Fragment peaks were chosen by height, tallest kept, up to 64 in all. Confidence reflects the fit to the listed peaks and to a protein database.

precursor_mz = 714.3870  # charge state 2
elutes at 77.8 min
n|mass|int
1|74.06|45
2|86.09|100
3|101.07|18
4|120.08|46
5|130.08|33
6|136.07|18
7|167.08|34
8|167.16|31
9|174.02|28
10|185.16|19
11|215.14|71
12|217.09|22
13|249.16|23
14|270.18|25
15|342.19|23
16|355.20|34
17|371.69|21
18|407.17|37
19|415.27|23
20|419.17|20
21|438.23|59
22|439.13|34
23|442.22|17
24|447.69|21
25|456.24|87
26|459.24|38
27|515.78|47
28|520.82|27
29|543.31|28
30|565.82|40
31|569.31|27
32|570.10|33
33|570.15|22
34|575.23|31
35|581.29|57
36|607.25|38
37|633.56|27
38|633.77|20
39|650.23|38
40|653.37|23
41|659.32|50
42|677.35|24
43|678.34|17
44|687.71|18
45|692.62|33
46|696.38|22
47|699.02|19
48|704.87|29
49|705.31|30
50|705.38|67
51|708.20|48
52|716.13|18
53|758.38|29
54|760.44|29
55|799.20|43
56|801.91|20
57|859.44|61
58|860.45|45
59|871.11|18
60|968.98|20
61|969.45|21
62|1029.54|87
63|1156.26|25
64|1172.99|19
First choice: (fo)-VGLTGLTVAEHFR
Confidence: low
Alternative assignments: VGLT(fo)GLTVAEHFR (very low)
Localization is not certain.
Source protein: ATP synthase subunit beta (L484_025862, W9R2H6); Observed mass: 1426.759 Da
Peak assignments for the leading candidate:
imm. L/I: 86.09
y(9): 1029.54
b(5): 456.24
prec-18^2: 705.38
y(7): 859.44
b(5)-18: 438.23
y(5): 659.32
imm. T: 74.06
y(3): 459.24
b(2)-18: 167.08
y(6): 758.38
a(3): 270.18
y(3)-17: 442.22

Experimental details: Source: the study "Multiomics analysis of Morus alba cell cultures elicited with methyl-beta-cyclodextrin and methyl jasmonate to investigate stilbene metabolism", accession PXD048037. Origin (species): Morus alba. Sample details: material: suspension culture cells; extract: total protein, phenol extraction, tryptic digest; time: 24 h. Peptides were produced with trypsin as the protease. Measured on 6550 iFunnel Q-TOF LC/MS (CID).